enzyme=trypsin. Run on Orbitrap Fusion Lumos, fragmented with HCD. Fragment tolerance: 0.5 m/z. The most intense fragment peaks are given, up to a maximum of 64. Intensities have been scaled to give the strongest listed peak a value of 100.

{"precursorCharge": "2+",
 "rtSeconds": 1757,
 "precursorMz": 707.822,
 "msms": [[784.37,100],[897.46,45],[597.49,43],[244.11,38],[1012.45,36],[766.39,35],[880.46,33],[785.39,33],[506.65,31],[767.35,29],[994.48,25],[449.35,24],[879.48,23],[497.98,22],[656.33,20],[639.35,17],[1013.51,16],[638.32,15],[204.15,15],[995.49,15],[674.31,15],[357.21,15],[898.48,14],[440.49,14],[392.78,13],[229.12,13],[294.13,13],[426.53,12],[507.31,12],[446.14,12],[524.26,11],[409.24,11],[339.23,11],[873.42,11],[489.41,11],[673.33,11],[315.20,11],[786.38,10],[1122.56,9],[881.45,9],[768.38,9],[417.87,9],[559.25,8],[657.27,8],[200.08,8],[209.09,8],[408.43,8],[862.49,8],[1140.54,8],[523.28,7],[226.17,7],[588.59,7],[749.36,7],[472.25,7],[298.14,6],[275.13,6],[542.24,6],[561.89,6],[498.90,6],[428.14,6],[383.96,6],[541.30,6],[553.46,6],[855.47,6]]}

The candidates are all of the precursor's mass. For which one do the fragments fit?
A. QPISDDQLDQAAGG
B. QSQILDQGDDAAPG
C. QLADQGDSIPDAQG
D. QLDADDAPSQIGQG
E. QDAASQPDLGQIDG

Pick A, QPISDDQLDQAAGG. Matched b and y ions by option: 11 for A, 2 for B, 4 for C, 3 for D and 3 for E.

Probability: 90%
Annotated peaks:
mz,ion
204.15,y3
209.09,b2-17
226.17,b2
275.13,y4
339.23,b3
409.24,b4-17
523.28,b5-18
524.26,b5-17
541.30,b5
638.32,b6-18
639.35,b6-17
656.33,b6
657.27,b6+i
766.39,b7-18
784.37,b7
785.39,b7+i
879.48,b8-18
880.46,b8-17
881.45,b8-17+i
897.46,b8
898.48,b8+i
994.48,b9-18
1012.45,b9
1013.51,b9+i
1122.56,b10-18
1140.54,b10